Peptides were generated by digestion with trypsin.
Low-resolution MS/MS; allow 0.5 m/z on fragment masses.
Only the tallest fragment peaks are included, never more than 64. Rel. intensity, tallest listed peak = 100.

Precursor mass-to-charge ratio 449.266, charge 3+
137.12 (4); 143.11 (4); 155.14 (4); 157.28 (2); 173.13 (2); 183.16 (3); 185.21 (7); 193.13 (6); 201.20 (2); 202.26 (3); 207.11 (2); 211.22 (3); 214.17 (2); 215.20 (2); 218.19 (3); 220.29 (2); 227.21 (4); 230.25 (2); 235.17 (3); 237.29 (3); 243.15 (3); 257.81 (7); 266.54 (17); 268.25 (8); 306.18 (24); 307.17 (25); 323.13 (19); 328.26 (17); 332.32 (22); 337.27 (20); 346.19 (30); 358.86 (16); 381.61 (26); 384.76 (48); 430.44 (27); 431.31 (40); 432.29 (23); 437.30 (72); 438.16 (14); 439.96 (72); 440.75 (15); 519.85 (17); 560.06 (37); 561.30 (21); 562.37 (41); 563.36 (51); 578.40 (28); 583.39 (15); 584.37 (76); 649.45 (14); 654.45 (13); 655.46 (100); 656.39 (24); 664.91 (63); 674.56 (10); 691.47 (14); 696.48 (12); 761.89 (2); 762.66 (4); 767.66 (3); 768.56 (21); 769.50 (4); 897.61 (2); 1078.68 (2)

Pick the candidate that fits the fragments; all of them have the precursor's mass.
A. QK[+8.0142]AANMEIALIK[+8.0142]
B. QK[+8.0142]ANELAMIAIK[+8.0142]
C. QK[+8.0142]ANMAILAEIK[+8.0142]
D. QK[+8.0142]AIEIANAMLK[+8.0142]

(D)

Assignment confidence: almost certain, 99%
Fragment matches: 137.12 y1-H2O, 155.14 y1, 237.29 a2, 268.25 y2, 328.26 y6++, 337.27 b6-H2O++, 346.19 b6++, 381.61 b7++, 384.76 y7++, 431.31 b4-H2O, 578.40 b5, 584.37 y5, 655.46 y6, 656.39 y6 13C, 691.47 b6, 762.66 b7, 768.56 y7, 769.50 y7 13C, 897.61 y8, 1078.68 b10